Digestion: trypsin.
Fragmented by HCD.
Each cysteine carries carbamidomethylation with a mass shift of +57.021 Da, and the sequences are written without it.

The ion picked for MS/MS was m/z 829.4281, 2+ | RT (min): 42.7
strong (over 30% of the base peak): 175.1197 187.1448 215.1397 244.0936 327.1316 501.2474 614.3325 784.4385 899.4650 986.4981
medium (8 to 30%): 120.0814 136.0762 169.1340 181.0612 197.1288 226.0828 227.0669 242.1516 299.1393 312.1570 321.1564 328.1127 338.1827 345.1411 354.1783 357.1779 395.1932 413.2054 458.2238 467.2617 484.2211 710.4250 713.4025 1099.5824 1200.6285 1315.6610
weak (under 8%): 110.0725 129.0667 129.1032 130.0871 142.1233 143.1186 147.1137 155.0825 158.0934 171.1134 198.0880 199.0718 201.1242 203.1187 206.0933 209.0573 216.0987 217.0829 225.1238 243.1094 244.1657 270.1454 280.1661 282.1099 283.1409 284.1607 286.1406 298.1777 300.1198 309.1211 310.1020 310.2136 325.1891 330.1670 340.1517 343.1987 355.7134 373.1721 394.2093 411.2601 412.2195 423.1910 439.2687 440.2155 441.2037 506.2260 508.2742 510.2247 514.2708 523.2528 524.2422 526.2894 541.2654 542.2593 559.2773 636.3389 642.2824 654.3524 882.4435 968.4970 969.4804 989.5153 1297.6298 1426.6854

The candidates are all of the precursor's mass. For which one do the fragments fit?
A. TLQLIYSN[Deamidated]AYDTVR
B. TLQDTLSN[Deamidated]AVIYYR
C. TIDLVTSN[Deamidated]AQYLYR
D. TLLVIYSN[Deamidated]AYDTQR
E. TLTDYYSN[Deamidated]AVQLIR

The answer is B. Ion matches (b and y): 4 for A, 15 for B, 5 for C, 2 for D and 3 for E.

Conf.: 99%
Peak identities: 136.0762 -> Imm-Y | 143.1186 -> int AV-CO | 158.0934 -> y1-NH3 | 171.1134 -> int AV | 175.1197 -> y1 | 187.1448 -> a2 | 197.1288 -> b2-H2O | 199.0718 -> int DT-H2O | 201.1242 -> int LS | 215.1397 -> b2 | 216.0987 -> int QD-CO | 217.0829 -> int DT | 242.1516 -> int LQ | 244.0936 -> int QD | 286.1406 -> int N[Deamidated]AV | 312.1570 -> int DTL-H2O | 321.1564 -> y2-NH3 | 325.1891 -> b3-H2O | 327.1316 -> int QDT-H2O | 330.1670 -> int DTL | 338.1827 -> y2 | 343.1987 -> b3 | 345.1411 -> int QDT | 357.1779 -> int LQD | 373.1721 -> int SN[Deamidated]AV | 440.2155 -> b4-H2O | 441.2037 -> b4-NH3 | 458.2238 -> b4 | 484.2211 -> y3-NH3 | 501.2474 -> y3 | 541.2654 -> b5-H2O | 559.2773 -> b5 | 614.3325 -> y4 | 654.3524 -> b6-H2O | 713.4025 -> y5 | 784.4385 -> y6 | 882.4435 -> y7-NH3 | 899.4650 -> y7 | 969.4804 -> y8-NH3 | 986.4981 -> y8 | 1099.5824 -> y9 | 1200.6285 -> y10 | 1315.6610 -> y11 | 1426.6854 -> y12-NH3